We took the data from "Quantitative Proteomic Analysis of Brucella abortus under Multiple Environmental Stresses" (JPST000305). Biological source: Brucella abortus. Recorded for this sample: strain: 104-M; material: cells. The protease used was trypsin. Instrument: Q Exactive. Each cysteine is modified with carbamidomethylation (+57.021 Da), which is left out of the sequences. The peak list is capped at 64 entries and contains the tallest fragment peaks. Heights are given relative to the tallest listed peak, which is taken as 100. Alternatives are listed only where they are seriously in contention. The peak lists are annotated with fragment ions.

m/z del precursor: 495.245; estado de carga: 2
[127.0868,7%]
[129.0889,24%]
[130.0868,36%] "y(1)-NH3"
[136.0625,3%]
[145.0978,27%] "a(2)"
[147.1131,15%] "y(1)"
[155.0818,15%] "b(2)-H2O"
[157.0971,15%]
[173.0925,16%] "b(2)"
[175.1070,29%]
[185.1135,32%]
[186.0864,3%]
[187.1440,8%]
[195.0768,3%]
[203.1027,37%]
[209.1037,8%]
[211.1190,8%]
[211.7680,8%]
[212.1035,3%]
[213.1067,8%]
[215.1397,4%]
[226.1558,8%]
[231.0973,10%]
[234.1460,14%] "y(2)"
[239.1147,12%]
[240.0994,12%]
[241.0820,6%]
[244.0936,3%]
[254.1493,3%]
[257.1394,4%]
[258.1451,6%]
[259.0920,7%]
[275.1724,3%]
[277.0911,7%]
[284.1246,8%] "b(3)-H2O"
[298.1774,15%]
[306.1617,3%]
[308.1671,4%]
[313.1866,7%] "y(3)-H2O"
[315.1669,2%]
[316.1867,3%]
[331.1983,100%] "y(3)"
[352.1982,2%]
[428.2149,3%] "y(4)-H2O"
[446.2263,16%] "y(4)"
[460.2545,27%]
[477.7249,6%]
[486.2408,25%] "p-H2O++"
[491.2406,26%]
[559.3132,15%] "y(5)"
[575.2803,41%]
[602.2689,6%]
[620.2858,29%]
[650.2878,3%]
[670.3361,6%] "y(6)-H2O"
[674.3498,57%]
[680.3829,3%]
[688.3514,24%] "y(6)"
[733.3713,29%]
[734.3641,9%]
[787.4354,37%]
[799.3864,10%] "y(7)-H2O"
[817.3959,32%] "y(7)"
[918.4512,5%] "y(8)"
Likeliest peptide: ATEELDPSK
Reliability: high, 99%
Modifications: none
Chemical formula: C41H68N10O18
Calculated mass: 988.4713 Da
Protein: DNA-directed RNA polymerase subunit beta (rpoB, Q57CP8)
Protein positions: 746-754
Taxon: Brucella abortus